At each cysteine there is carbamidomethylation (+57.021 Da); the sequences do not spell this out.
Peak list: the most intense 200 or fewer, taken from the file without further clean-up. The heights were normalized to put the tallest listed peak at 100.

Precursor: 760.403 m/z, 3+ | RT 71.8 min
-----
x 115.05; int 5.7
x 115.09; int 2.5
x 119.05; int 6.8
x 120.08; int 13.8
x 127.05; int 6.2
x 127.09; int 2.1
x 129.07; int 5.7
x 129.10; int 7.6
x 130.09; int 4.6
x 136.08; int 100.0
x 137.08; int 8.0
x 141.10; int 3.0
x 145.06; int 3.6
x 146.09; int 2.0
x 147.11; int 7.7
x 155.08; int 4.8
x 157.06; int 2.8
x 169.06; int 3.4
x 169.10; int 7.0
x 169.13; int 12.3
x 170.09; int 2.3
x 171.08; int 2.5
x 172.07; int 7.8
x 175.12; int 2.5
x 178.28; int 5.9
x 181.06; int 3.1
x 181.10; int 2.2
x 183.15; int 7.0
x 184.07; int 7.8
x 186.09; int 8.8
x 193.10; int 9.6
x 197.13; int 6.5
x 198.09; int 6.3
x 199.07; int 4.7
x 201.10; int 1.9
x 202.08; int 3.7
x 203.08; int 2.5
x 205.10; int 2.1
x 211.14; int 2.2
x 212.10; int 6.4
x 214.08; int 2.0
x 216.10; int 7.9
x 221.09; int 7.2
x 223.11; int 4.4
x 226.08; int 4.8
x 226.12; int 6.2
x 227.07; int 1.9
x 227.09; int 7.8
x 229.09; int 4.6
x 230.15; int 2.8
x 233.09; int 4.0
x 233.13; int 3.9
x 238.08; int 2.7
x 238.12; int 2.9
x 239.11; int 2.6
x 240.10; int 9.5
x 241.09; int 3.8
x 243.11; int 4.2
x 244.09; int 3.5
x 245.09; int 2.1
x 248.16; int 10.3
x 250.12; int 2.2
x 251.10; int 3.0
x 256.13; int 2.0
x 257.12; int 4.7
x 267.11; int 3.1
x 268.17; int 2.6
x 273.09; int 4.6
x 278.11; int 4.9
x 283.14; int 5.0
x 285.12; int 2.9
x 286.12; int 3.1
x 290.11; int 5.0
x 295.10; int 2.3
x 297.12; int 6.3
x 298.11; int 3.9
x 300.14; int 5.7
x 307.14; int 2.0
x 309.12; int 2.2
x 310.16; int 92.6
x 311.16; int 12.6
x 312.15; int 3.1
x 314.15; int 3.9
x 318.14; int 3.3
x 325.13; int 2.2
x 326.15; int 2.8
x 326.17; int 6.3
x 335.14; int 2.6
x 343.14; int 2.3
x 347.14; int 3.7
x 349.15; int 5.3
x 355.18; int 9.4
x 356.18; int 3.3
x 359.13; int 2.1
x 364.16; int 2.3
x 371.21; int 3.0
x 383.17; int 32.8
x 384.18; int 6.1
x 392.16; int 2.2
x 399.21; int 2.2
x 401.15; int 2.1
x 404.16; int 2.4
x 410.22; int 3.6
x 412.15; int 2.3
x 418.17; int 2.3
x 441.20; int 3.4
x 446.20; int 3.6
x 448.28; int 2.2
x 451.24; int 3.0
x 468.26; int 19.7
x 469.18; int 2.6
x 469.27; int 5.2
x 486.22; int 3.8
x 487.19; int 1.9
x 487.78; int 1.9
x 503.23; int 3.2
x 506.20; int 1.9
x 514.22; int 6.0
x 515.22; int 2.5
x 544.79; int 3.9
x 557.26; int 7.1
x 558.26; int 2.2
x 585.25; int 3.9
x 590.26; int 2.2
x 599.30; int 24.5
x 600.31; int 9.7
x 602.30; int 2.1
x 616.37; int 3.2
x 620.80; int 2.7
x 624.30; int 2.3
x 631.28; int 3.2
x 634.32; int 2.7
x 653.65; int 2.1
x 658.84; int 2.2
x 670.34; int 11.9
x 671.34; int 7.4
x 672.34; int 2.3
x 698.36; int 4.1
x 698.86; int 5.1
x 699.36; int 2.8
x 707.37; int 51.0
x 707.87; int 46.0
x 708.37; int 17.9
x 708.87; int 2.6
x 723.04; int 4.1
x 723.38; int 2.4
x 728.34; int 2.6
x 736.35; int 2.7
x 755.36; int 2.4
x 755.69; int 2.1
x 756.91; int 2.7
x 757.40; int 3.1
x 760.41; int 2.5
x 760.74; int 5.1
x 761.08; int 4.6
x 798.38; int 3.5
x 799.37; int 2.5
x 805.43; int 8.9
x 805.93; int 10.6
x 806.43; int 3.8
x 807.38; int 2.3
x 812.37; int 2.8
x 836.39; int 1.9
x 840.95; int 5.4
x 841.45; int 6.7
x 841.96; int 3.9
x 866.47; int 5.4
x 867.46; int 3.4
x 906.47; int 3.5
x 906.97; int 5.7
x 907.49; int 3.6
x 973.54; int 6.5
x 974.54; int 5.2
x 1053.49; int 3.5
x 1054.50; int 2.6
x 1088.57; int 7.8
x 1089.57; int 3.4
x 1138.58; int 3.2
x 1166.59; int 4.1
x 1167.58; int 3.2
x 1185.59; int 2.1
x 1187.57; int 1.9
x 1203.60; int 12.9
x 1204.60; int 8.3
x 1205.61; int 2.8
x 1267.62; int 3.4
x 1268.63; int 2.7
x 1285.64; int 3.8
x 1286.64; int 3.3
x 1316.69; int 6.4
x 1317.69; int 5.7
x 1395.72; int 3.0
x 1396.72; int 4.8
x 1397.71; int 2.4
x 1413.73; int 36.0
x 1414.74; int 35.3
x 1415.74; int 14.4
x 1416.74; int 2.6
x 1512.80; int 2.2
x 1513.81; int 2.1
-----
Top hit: LK(bio)MAPVPLDDSNRPASLTK
Confidence: 0.90
Modifications: biotinylation on K2
Intensity explained: 41%
Cleavages seen: 13 of 18
Ion assignments: 129.10 is y1-H2O | 130.09 is y1-NH3 | 147.11 is y1 | 230.15 is y2-H2O | 238.12 is int. PAS-H2O | 248.16 is y2 | 256.13 is int. PAS | 268.17 is int. APV | 300.14 is int. MAP | 326.17 is int. PLD | 399.21 is int. MAPV | 441.20 is int. PLDD | 448.28 is y4 | 451.24 is b2-NH3 | 468.26 is b2 | 469.27 is b2 13C | 544.79 is y10²⁺ | 557.26 is int. K(bio)MA | 558.26 is int. K(bio)MA 13C | 599.30 is b3 | 600.31 is b3 13C | 602.30 is y11²⁺ | 616.37 is y6 | 658.84 is y12²⁺ | 670.34 is b4 | 671.34 is b4 13C | 698.36 is y13-H2O²⁺ | 698.86 is y13-NH3²⁺ | 707.37 is y13²⁺ | 707.87 is y13²⁺ 13C | 708.37 is y13²⁺ 13C2 | 708.87 is y13²⁺ 13C3 | 756.91 is y14²⁺ | 757.40 is y14²⁺ 13C | 760.41 is precursor³⁺ | 760.74 is precursor³⁺ 13C | 761.08 is precursor³⁺ 13C2 | 805.43 is y15²⁺ | 805.93 is y15²⁺ 13C | 806.43 is y15²⁺ 13C2 | 840.95 is y16²⁺ | 841.45 is y16²⁺ 13C | 841.96 is y16²⁺ 13C2 | 866.47 is b6 | 867.46 is b6 13C | 906.47 is y17²⁺ | 906.97 is y17²⁺ 13C | 973.54 is y9 | 974.54 is y9 13C | 1088.57 is y10 | 1089.57 is y10 13C | 1185.59 is y11-H2O | 1203.60 is y11 | 1204.60 is y11 13C | 1205.61 is y11 13C2 | 1316.69 is y12 | 1317.69 is y12 13C | 1395.72 is y13-H2O | 1396.72 is y13-NH3 | 1397.71 is y13-NH3 13C | 1413.73 is y13 | 1414.74 is y13 13C | 1415.74 is y13 13C2 | 1416.74 is y13 13C3 | 1512.80 is y14 | 1513.81 is y14 13C

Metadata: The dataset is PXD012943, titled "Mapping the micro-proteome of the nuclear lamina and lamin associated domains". Organism: Mus musculus. Proteolytic enzyme: trypsin. The spectra come from LTQ Orbitrap, and fragmentation was by HCD.